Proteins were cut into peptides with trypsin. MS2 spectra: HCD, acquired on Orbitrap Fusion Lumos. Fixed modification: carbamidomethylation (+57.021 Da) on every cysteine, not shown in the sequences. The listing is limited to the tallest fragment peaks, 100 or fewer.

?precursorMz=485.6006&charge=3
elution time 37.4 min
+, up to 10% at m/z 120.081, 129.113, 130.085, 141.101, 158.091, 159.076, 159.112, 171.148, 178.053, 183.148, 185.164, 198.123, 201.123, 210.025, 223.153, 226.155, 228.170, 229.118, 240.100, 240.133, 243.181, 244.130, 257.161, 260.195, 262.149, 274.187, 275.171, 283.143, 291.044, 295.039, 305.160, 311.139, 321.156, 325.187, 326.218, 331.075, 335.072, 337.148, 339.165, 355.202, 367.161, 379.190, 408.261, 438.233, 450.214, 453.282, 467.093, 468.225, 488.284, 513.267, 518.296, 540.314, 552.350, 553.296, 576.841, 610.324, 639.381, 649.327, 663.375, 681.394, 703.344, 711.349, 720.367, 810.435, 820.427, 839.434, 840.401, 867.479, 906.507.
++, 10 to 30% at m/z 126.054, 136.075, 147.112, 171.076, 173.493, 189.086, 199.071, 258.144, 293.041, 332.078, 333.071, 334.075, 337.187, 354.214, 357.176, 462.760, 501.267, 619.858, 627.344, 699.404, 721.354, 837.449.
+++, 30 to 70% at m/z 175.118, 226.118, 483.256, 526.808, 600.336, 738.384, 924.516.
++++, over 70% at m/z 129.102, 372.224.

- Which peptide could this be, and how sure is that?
  ESSVKPQVVEPQK [99%]

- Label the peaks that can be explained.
  129.102 y1-H2O
130.085 y1-NH3
147.112 y1
189.086 a2
198.123 internal-PQ-CO
199.071 b2-H2O
201.123 internal-VE-CO
226.118 internal-PQ
226.155 internal-KP
228.170 internal-VK
229.118 internal-VE
257.161 y2-H2O
258.144 y2-NH3
275.171 y2
325.187 internal-PQV
354.214 y3-H2O
355.202 y3-NH3
372.224 y3
453.282 internal-VKPQ
462.760 y8++
483.256 y4-H2O
501.267 y4
513.267 b5-H2O
518.296 y9-NH3++
526.808 y9++
553.296 internal-PQVVE
600.336 y5
610.324 b6-H2O
619.858 y11++
663.375 y12++
681.394 y6-H2O
699.404 y6
738.384 b7-H2O
810.435 y7-NH3
837.449 b8-H2O
906.507 y8-H2O
924.516 y8